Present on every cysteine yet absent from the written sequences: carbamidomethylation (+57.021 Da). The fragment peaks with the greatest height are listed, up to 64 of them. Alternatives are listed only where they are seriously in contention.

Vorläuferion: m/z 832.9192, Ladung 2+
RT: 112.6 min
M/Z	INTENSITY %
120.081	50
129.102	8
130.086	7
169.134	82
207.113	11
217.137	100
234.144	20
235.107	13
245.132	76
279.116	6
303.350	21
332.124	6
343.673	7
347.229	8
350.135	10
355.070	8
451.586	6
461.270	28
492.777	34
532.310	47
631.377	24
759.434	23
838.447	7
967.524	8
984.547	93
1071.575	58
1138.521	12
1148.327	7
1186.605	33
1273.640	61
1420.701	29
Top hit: LMFSDSPQQVANLSK (prob. 99%)
Modified residues: none | Theoretical neutral mass: 1663.8240 Da | Precursor error: -0.1 ppm | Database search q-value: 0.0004 | Residues the ladder does not order: L1-M2, P7-Q8, S14-K15
Marked peaks: y(2) +SK (234.144), y(3) +L (347.229), y(4) +N (461.270), y(5) +A (532.310), y(6) +V (631.377), y(7) +Q (759.434), y(9) +PQ (984.547), y(9)++ (492.777), y(10) +S (1071.575), y(11) +D (1186.605), y(12) +S (1273.640), y(13) +F (1420.701), b(2) +LM (245.132), y(1)-H2O (129.102), y(1)-NH3 (130.086), y(9)-NH3 (967.524), a(2) (217.137), int(FS-CO) (207.113), int(FS) (235.107), int(MF) (279.116), int(FSD-H2O) (332.124), int(FSD) (350.135), immonium F (120.081)

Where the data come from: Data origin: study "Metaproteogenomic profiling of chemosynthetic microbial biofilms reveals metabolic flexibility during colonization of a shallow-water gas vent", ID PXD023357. Sample conditions: organism: microbial mat metagenome (Epsilon- and Gammaproteobacteria); material: filamentous microbial biofilm; setting: shallow-water marine gas vent, about 3 m depth; extract: total protein, Laemmli buffer and urea, in-gel trypsin digest; method: label-free nanoLC-MS/MS, C18, Q Exactive HF, data-dependent acquisition. Cleaved with trypsin.